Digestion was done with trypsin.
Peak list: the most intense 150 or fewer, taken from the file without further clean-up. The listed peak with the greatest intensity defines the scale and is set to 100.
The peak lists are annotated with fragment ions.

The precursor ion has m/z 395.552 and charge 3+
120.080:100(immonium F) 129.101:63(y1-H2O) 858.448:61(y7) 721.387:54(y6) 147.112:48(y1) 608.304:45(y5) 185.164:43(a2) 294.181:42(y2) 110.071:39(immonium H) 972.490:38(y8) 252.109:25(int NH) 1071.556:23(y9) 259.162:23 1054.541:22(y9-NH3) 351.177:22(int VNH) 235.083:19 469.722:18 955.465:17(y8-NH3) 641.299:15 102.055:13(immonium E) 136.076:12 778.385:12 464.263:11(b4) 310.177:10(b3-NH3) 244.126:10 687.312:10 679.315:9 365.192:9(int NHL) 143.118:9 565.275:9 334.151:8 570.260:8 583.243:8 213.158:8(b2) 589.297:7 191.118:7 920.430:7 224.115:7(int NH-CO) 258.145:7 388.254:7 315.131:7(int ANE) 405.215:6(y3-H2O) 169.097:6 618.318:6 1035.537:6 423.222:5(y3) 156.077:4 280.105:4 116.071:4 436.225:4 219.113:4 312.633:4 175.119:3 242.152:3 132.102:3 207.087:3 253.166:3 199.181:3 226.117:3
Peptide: LVNHLANEFK (prob. 0.99)
Elemental formula: C54H85N15O15; Calculated monoisotopic mass: 1183.6350 Da; Explained intensity: 73%; Bond coverage: 8 of 9